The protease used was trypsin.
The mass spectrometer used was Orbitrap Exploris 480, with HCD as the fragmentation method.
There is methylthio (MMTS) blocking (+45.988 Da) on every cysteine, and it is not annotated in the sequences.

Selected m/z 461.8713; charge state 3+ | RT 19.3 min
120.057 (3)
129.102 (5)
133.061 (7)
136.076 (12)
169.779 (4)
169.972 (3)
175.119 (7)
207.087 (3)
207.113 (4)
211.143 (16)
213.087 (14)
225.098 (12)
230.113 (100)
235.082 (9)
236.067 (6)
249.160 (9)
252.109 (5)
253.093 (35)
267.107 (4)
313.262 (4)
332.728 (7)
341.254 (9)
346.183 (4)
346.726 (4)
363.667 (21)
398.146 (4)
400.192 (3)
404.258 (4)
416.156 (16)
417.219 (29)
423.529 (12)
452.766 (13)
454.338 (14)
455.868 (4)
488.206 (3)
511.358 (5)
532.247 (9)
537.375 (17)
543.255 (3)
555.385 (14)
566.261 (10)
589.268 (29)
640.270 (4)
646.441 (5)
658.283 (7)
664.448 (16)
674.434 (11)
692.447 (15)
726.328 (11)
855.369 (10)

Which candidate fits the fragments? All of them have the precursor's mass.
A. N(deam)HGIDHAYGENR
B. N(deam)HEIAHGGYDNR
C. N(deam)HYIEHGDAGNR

Best fit: C

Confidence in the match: 98%
Peaks accounted for: b2 at 253.093, y4 at 417.219, y6 at 589.268, y7++ at 363.667, b3 at 416.156, imm. Y at 136.076, y11+++ at 423.529, a2 at 225.098, y7 at 726.328, y10++ at 566.261, y8 at 855.369, b2-H2O at 235.082, y5 at 532.247, b5 at 658.283, y1 at 175.119, b2-NH3 at 236.067, internal EH at 267.107, b3-H2O at 398.146, y3 at 346.183, prec-H2O+++ at 455.868, b5-H2O at 640.270, internal HYIE at 543.255, y4-NH3 at 400.192